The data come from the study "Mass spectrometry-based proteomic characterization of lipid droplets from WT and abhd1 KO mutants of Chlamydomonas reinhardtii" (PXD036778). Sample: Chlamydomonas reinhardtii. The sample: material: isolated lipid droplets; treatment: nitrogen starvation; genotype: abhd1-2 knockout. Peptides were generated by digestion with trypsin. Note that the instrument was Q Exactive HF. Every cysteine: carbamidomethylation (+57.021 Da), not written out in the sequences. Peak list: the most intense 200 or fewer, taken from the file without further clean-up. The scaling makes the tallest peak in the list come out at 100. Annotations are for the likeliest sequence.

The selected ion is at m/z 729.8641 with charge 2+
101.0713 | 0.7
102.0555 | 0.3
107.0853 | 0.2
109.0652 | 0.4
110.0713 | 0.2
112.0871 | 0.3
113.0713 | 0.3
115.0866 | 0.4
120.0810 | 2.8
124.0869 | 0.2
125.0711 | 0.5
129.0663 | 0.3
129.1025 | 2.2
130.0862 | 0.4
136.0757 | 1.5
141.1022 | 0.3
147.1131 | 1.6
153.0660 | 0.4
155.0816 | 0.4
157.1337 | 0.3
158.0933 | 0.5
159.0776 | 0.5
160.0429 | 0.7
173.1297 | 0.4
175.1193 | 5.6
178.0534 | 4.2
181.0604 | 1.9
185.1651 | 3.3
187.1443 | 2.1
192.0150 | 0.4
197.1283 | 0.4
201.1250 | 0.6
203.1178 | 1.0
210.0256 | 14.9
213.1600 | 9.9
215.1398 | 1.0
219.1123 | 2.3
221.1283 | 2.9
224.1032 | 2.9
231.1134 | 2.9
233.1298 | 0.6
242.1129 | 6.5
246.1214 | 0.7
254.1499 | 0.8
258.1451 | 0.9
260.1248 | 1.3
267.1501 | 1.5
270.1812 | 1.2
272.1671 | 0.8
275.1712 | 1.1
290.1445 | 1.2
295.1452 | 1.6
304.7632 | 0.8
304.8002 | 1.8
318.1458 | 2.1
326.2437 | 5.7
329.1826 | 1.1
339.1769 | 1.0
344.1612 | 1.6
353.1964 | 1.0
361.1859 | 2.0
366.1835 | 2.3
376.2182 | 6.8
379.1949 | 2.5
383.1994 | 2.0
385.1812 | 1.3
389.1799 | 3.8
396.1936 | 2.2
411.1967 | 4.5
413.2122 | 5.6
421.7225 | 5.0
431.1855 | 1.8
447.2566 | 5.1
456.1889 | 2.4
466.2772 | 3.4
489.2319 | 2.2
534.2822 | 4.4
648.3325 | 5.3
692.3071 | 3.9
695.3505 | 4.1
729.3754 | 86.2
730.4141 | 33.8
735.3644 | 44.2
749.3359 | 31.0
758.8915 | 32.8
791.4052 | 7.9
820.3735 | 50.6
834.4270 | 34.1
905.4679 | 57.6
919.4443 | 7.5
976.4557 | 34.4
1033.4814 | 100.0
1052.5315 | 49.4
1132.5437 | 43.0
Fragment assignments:
147.1131	y1 +K
275.1712	y2 +Q
376.2182	y3 +T
447.2566	y4 +A
534.2822	y5 +S
648.3325	y6 +N
735.3644	y7 +S
834.4270	y8 +V
905.4679	y9 +A
1052.5315	y10 +F
159.0776	b2 +AS
260.1248	b3 +T
129.1025	y1-H2O
130.0862	y1-NH3
258.1451	y2-NH3
242.1129	b3-H2O
389.1799	b4-H2O
366.1835	int FFA
396.1936	int TFF
101.0713	Imm-Q
120.0810	Imm-F
Sequence: ASTFFAVSNSATQK
Estimated confidence: firm
Formula: C64H99N17O22; Monoisotopic mass: 1457.7151 Da; Precursor mass error: -1.0 ppm; Explained intensity: 30%; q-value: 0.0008; Protein: Uncharacterized protein (CHLRE_09g398700v5, A0A2K3DCZ6); Location: 162-175; Species: Chlamydomonas reinhardtii; Observed mass: 1457.714 Da; Order taken from the database: A1-S2